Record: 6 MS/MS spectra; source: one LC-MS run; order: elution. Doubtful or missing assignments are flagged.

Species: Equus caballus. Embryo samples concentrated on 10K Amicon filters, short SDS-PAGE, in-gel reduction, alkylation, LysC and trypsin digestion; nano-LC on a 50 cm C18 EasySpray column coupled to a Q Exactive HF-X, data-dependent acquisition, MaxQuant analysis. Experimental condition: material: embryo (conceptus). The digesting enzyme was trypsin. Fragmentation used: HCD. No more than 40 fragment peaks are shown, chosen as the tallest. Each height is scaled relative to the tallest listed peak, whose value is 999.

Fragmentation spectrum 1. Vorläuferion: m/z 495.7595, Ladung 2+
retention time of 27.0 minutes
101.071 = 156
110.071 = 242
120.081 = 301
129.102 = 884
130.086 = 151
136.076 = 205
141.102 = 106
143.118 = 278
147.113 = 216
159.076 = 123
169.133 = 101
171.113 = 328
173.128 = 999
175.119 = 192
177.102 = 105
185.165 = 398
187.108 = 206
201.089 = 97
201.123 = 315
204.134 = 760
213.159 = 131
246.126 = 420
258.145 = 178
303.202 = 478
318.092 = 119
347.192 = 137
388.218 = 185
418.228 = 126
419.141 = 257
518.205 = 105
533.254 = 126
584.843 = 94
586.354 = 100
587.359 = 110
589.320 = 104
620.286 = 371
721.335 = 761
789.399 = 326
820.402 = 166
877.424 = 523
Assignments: y1 = 147.113; y3 = 418.228; y4 = 533.254; y5 = 620.286; y6 = 721.335; y7 = 820.402; y8 = 877.424; b2 = 171.113; y1-H2O = 129.102; y1-NH3 = 130.086; a2 = 143.118; int. GVT = 258.145
Proposed peptide: LGVTSDD[Carbamidomethyl]VK
Reliability: 30%
Also possible: LGVTSDDVK[Carbamidomethyl] (10%)
Localization is not certain.
Observed mass: 989.504 Da

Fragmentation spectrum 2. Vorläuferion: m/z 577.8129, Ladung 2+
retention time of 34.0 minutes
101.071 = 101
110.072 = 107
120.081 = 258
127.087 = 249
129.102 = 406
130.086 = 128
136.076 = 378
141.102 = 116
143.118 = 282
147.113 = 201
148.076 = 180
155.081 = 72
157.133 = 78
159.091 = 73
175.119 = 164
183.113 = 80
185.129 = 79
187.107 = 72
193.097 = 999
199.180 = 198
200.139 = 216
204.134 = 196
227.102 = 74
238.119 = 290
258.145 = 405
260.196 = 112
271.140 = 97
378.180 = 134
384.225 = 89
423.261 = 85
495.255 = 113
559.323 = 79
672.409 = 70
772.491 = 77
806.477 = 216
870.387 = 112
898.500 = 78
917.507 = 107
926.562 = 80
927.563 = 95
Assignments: y1 = 147.113; y2 = 260.196; y3 = 423.261; y7 = 806.477; y1-H2O = 129.102; y1-NH3 = 130.086; y8-NH3 = 917.507; a1 = 193.097; a3 = 378.180; int. GVN = 271.140; int. GVNL = 384.225; Imm-Q = 101.071; Imm-Y = 136.076
Proposed peptide: [Carbamidomethyl]-YQGVNLYIK
Reliability: 75%
Observed mass: 1153.611 Da

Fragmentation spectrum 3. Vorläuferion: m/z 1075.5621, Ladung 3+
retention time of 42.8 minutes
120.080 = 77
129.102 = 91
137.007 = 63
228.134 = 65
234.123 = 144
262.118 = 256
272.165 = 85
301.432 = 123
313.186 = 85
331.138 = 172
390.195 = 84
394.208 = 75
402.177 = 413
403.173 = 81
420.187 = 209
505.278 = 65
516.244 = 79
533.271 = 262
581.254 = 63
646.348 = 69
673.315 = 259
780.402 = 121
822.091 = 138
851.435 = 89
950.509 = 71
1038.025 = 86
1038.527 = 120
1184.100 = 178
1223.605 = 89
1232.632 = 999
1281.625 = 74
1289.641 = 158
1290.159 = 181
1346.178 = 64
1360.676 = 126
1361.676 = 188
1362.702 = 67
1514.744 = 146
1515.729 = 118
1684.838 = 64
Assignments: y3 = 390.195; y6 = 673.315; y14 = 1514.744; y16 = 1684.838; y22²⁺ = 1184.100; y23²⁺ = 1232.632; y24²⁺ = 1289.641; y25²⁺ = 1346.178; b2 = 262.118; b4 = 420.187; b5 = 533.271; b6 = 646.348; y1-H2O = 129.102; y11-H2O = 1281.625; y23-H2O²⁺ = 1223.605; b3-H2O = 331.138; b4-H2O = 402.177; b5-NH3 = 516.244; a2 = 234.123; a5 = 505.278; int. IN = 228.134; int. PPQA = 394.208; Imm-F = 120.080
Proposed peptide: NFSAIINPPQAC[Carbamidomethyl]ILAVGASEDRLLPADNEK selected as M+1
Reliability: 90%
Calculated mass: 3222.6343 Da
Observed mass: 3223.664 Da (M+1 peak)
Stretches of unproven order: N1-F2, S3-A4, P9-L14, A15-V16, G17-L24, P25-D27, N28-K30

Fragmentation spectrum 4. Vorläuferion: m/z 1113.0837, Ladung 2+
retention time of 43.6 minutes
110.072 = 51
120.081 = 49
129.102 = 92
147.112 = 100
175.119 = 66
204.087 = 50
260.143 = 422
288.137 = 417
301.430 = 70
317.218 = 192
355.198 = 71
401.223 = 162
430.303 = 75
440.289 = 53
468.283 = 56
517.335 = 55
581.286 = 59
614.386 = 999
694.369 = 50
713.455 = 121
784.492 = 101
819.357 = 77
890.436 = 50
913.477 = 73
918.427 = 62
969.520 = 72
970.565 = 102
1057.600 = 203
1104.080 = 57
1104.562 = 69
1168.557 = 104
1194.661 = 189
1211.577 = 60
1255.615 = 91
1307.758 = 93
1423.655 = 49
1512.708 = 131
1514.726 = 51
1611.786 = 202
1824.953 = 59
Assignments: y1 = 147.112; y3 = 317.218; y4 = 430.303; y5 = 517.335; y6 = 614.386; y7 = 713.455; y8 = 784.492; y9 = 970.565; y10 = 1057.600; y11 = 1194.661; y12 = 1307.758; y17 = 1824.953; y18²⁺ = 969.520; b2 = 288.137; b3 = 401.223; b7 = 819.357; b8 = 918.427; b10 = 1168.557; b11 = 1255.615; b13 = 1512.708; b14 = 1611.786; y1-H2O = 129.102; b12-H2O = 1423.655; a2 = 260.143; p-H2O²⁺ = 1104.080; p-NH3²⁺ = 1104.562; int. AVPS = 355.198; int. PSLGL = 468.283; Imm-H = 110.072
Proposed peptide: [Carbamyl]-MLISSEDVLHSWAVPSLGLK
Reliability: 85%
Calculated mass: 2224.1562 Da
Error: -1.5 ppm
Observed mass: 2224.153 Da
Stretches of unproven order: M1-L2, S4-D7, G18-L19

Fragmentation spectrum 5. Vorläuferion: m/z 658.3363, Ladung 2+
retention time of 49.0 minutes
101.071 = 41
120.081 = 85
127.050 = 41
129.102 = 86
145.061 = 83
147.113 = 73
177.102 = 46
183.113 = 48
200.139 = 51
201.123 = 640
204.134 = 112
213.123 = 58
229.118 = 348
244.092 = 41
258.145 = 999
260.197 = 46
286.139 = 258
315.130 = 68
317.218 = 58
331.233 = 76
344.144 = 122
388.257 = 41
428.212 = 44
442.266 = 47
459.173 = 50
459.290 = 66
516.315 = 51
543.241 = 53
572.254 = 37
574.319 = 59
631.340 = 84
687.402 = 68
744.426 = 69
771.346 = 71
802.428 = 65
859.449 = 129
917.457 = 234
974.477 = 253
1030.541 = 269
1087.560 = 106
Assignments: y1 = 147.113; y2 = 260.197; y3 = 331.233; y4 = 459.290; y5 = 631.340; y6 = 744.426; y7 = 859.449; y8 = 974.477; y9 = 1087.560; b2 = 229.118; b5 = 572.254; y1-H2O = 129.102; y4-NH3 = 442.266; a2 = 201.123; int. LDD = 344.144; Imm-Q = 101.071
Proposed peptide: DLLDDLD[Carbamidomethyl]QALK
Reliability: 30%
Also possible: [Carbamidomethyl]-DLLDDLDQALK (15%); DLLDD[Carbamidomethyl]LDQALK (10%); D[Carbamidomethyl]LLDDLDQALK (10%)
Localization is not certain.
Observed mass: 1314.658 Da

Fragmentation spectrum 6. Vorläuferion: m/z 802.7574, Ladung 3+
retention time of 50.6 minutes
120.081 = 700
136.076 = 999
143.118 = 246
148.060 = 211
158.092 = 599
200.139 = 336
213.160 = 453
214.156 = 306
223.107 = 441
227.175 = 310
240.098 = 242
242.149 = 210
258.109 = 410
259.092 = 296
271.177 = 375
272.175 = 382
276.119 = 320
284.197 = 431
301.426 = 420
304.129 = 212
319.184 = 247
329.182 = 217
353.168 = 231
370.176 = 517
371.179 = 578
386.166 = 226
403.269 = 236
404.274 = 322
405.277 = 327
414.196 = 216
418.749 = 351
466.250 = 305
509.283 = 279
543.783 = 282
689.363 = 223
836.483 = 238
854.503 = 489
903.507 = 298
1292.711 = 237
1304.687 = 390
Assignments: y1 = 148.060; y2 = 276.119; b2 = 242.149; b8 = 854.503; y2-H2O = 258.109; y2-NH3 = 259.092; y3-H2O = 386.166; b8-H2O = 836.483; a2 = 214.156; int. TQV = 329.182; Imm-Y = 136.076
Proposed peptide: QIVDILTAYASAVGIGTTQVQQE selected as M+1
Reliability: 60%
Observed mass: 2405.250 Da (M+1 peak)